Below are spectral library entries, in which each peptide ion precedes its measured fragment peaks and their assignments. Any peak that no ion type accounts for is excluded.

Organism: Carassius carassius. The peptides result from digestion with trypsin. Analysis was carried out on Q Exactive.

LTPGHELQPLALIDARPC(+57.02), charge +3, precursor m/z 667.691
183.149	13 (internal PL-CO)
187.144	13 (a2)
211.143	5 (internal PL)
215.138	15 (b2)
276.099	23 (y2)
282.182	13 (internal PLA)
343.173	5 (internal DAR)
380.192	6 (internal HEL)
438.733	8 (b8^2)
503.239	100 (y4)
543.800	6 (b10^2)
618.267	96 (y5)
662.322	54 (internal PGHELQ)
731.348	80 (y6)
844.433	65 (y7)
858.444	7 (b8-H2O)
876.455	62 (b8)
915.472	77 (y8)
973.507	32 (b9)
1157.627	22 (b11)
Confidence in the match: high